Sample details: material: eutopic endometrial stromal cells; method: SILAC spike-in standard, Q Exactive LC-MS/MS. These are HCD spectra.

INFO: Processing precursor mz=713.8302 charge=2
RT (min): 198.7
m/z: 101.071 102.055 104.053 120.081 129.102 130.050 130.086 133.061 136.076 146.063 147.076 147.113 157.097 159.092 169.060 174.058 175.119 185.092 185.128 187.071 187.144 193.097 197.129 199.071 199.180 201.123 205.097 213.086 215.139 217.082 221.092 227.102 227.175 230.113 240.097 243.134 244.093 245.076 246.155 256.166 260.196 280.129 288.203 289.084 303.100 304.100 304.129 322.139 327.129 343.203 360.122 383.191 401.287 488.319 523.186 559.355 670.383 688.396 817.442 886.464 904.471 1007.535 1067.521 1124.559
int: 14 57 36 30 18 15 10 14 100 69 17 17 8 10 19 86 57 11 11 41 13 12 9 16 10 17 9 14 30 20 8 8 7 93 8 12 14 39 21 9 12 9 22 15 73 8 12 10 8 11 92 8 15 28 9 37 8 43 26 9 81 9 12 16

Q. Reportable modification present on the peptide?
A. Yes, this peptide has acetylation on the N-terminus.

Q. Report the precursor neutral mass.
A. 1425.646 Da [(m/z − 1.00728) × 2].

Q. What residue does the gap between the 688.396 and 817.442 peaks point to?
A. For a gap of 129.046, the match is glutamate (E), with residue mass 129.043.

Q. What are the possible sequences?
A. [+42.0106]-MEGYSEEASLLR
Probability correct: 99%

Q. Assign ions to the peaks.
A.
m/z 136.08: immonium Y
m/z 360.12: b3
m/z 174.06: b1
m/z 904.47: y8
m/z 303.10: b2
m/z 146.06: a1
m/z 175.12: y1
m/z 102.06: immonium E
m/z 688.40: y6
m/z 187.07: internal-EG
m/z 559.36: y5
m/z 104.05: immonium M
m/z 488.32: y4
m/z 817.44: y7
m/z 288.20: y2
m/z 217.08: internal-SE
m/z 169.06: internal-EG-H2O
m/z 201.12: internal-SL
m/z 199.07: internal-SE-H2O
m/z 1124.56: y10
m/z 401.29: y3
m/z 193.10: internal-GY-CO
m/z 199.18: internal-LL-CO
m/z 523.19: b4
m/z 886.46: y8-H2O
m/z 670.38: y6-H2O
m/z 221.09: internal-GY
m/z 227.18: internal-LL

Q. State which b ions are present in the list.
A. b1, b2, b3 and b4.

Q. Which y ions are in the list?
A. y1, y2, y3, y4, y5, y6, y7, y8 and y10.

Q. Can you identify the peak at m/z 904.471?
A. m/z 904.471 is assigned as y8, that is, the last 8 residues (SEEASLLR), charge 1+.